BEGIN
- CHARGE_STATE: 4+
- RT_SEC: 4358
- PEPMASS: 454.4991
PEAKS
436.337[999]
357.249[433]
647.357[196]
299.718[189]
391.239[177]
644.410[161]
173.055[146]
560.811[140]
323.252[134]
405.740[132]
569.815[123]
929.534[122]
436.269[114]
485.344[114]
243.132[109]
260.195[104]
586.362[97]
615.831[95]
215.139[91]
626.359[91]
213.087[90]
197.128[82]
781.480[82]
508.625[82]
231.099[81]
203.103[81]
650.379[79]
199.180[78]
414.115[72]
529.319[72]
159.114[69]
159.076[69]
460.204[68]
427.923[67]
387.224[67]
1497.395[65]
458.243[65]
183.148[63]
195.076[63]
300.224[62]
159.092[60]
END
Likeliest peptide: DGTELELKESDIKPLK (99%)
Modifications: none | Calculated mass: 1813.9673 Da | Mass error: -0.0 ppm | Share of listed intensity explained: 25% | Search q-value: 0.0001 | Taxon: Mus musculus | Measured neutral mass: 1813.967 Da | Residues the ladder does not order: D1-G2, T3-L5, E6-L7, E9-D11, L15-K16
What each peak is: 260.195 [y2] | 357.249 [y3] | 485.344 [y4] | 299.718 [y5^2] | 929.534 [y8] | 529.319 [y9^2] | 650.379 [y11^2] | 173.055 [b2] | 460.204 [internal KESD]

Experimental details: Sample from Mus musculus. The protease used was trypsin. The measurements used Orbitrap Exploris 480 as the mass spectrometer and HCD for fragmentation.